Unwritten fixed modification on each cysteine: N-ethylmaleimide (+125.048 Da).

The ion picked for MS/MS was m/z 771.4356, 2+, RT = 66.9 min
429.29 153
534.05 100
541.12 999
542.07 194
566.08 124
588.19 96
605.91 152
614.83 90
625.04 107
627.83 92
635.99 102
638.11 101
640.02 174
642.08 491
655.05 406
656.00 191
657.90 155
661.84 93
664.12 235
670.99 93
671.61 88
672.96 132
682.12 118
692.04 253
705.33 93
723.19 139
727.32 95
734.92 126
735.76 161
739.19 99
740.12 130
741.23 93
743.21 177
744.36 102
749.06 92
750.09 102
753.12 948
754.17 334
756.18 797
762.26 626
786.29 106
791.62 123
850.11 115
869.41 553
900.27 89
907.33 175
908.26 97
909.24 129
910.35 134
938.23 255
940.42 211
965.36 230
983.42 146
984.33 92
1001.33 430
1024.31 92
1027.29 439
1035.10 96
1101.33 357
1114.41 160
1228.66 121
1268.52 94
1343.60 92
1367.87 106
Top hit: ISINSSAINTPGLVR
Certainty: 0.99
Close rivals: none found
Theoretical neutral mass: 1540.8573 Da; Precursor error: -0.4 ppm; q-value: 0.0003; Measured neutral mass: 1540.857 Da; Order taken from the database: I1-I3, P11-L13, V14-R15
Ions assigned: 541.12 [y5], 642.08 [y6], 756.18 [y7], 869.41 [y8], 940.42 [y9], 1027.29 [y10], 1114.41 [y11], 1228.66 [y12], 614.83 [y12²⁺], 672.96 [b7], 786.29 [b8], 900.27 [b9], 1001.33 [b10], 1268.52 [b13], 739.19 [y7-NH3], 983.42 [b10-H2O], 762.26 [prec-H2O²⁺], 542.07 [y5+i]

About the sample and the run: Proteolysis was carried out with trypsin. Instrument: Orbitrap Fusion Lumos (fragmentation by CID). Fragment tolerance: 0.5 m/z.